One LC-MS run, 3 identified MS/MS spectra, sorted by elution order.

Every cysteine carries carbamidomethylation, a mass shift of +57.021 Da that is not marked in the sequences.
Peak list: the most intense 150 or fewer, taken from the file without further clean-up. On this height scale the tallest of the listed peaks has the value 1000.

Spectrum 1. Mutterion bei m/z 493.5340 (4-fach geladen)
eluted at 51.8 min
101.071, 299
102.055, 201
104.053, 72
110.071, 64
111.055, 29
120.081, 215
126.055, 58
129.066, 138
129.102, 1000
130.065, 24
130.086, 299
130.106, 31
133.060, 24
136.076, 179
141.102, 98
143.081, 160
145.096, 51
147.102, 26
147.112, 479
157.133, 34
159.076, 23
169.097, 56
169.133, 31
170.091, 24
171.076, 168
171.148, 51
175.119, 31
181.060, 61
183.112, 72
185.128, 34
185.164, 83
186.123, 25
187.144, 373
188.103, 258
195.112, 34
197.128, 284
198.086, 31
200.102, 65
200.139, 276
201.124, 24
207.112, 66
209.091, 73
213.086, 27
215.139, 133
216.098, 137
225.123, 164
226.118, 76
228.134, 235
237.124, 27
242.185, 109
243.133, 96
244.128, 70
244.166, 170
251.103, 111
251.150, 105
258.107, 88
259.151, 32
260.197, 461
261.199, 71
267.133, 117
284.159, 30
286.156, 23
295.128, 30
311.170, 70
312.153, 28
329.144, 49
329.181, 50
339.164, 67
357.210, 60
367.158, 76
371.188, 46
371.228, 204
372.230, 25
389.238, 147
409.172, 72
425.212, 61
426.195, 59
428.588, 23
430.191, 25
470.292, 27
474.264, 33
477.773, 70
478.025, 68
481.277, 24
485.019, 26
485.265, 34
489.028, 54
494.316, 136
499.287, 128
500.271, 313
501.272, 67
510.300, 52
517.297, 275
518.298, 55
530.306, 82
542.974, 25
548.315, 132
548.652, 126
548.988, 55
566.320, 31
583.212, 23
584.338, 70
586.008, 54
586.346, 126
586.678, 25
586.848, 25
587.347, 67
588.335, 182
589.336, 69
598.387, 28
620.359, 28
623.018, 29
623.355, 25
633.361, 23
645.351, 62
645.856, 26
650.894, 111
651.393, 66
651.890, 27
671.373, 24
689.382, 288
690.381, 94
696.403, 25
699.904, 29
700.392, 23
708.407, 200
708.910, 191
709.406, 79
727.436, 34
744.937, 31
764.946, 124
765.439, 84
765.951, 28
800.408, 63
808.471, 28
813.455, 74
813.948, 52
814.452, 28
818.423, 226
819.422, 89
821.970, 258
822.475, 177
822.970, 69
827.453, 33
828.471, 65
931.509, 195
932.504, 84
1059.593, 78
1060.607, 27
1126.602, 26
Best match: NTLNIDKLKIETAQELK (99%)
Formula: C86H151N23O29
Precursor error: +1.1 ppm
Protein match: Nucleoporin p58/p45 (NUP58, Q9BVL2)
Residues: 304-320
Annotated peaks: imm(Q) at 101.071, imm(E) at 102.055, y1-H2O at 129.102, y1-NH3 at 130.086, y1-H2O M+1 at 130.106, y1 at 147.112, internal-TL-CO at 187.144, a2 at 188.103, internal-TL-H2O at 197.128, b2-H2O at 198.086, internal-AQ at 200.102, internal-LN-CO at 200.139, internal-TL at 215.139, b2 at 216.098, internal-IE-H2O at 225.123, internal-LN at 228.134, y2-H2O at 242.185, internal-IE at 243.133, internal-DK at 244.128, internal-QE at 258.107, y4^2 at 259.151, y2 at 260.197, y2 M+1 at 261.199, y5-NH3^2 at 286.156, b3-H2O at 311.170, b3-NH3 at 312.153, internal-AQE at 329.144, b3 at 329.181, internal-IDK at 357.210, internal-QEL at 371.188, y3-H2O at 371.228, y3-H2O M+1 at 372.230, y3 at 389.238, b4-H2O at 425.212, b4-NH3 at 426.195, internal-ETAQ at 430.191, internal-IDKL at 470.292, precursor-H2O^4 at 489.028, y4-H2O at 499.287, y4-NH3 at 500.271, y4-NH3 M+1 at 501.272, y13^3 at 510.300, y4 at 517.297, y4 M+1 at 518.298, y9^2 at 530.306, y14^3 at 548.315, y14^3 M+1 at 548.652, y14^3 M+2 at 548.988, y15^3 at 586.008, y5 at 588.335, y5 M+1 at 589.336, b11-NH3^2 at 633.361, y11^2 at 650.894, y11^2 M+1 at 651.393, y11^2 M+2 at 651.890, y6-H2O at 671.373, y6 at 689.382, y6 M+1 at 690.381, y12^2 at 708.407, y12^2 M+1 at 708.910, y12^2 M+2 at 709.406, y13^2 at 764.946, y7-H2O at 800.408, y14-NH3^2 at 813.455, y7 at 818.423, y7 M+1 at 819.422, y14^2 at 821.970, y14^2 M+1 at 822.475, y14^2 M+2 at 822.970, y8 at 931.509, y9 at 1059.593

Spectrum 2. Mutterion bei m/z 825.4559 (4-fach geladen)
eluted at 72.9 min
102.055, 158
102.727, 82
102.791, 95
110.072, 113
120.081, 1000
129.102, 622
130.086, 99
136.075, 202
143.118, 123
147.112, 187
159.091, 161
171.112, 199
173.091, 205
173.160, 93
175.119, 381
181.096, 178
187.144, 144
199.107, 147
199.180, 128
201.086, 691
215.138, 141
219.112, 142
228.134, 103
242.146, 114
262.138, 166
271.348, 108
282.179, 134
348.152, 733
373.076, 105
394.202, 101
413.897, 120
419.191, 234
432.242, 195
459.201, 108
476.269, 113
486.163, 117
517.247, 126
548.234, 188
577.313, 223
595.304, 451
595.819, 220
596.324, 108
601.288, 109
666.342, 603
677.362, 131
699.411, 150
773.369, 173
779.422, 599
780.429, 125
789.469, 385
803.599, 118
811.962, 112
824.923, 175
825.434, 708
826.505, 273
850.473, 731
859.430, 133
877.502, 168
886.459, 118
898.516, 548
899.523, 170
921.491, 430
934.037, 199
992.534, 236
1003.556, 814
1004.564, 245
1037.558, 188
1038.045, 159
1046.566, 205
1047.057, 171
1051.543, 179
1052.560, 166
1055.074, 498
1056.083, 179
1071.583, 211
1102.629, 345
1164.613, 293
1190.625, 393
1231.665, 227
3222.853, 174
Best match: QATKDAGTITGLNVLRIINEPTAAAIAYGLDK (90%)
Formula: C145H244N40O47
Precursor error: +0.4 ppm
Protein match: Heat shock-related 70 kDa protein 2 (HSPA2, P54652)
Residues: 157-188
Annotated peaks: imm(E) at 102.055, y1-H2O at 129.102, y1-NH3 at 130.086, imm(Y) at 136.075, y1 at 147.112, y2 at 262.138, y4 at 432.242, y5 at 595.304, y12^2 at 595.819, y12^2 M+1 at 596.324, y6 at 666.342, b14-NH3^2 at 677.362, b8 at 773.369, y7 at 779.422, y7 M+1 at 780.429, y8 at 850.473, b9 at 886.459, y9 at 921.491, y10 at 992.534, b20-NH3^2 at 1046.566, b31^3 at 1051.543, b20^2 at 1055.074, y20^2 at 1071.583, y12 at 1190.625

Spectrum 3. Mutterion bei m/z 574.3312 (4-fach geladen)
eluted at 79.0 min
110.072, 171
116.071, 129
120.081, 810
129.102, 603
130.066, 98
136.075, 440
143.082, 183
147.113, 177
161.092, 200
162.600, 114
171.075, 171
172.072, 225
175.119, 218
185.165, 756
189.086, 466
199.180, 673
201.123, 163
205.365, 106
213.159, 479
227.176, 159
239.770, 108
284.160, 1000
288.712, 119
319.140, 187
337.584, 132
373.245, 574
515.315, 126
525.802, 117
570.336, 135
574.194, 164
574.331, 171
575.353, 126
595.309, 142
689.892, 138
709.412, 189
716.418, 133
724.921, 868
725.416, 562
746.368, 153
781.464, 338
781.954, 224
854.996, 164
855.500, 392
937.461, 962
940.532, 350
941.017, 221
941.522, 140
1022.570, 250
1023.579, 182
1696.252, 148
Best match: STIIGNFIANLKEALGHQVIR (90%)
Formula: C103H172N30O29
Precursor error: +2.2 ppm
Protein match: Probable arginine--tRNA ligase, mitochondrial (RARS2, Q5T160)
Residues: 147-167
Annotated peaks: imm(H) at 110.072, imm(F) at 120.081, a2 at 161.092, b2-H2O at 171.075, internal-GN at 172.072, y1 at 175.119, internal-VI-CO at 185.165, b2 at 189.086, internal-II-CO at 199.180, internal-VI at 213.159, internal-II at 227.176, b3-H2O at 284.160, internal-GNF at 319.140, y15^3 at 570.336, precursor^4 at 574.331, y6 at 709.412, y13-NH3^2 at 716.418, y13^2 at 724.921, y14^2 at 781.464, y15^2 at 854.996, y17^2 at 940.532, y9 at 1022.570, y9 M+1 at 1023.579

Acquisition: Species sampled: Homo sapiens. Recorded for this sample: material: ejaculated spermatozoa. The peptides result from digestion with trypsin. The experiment used HCD for fragmentation.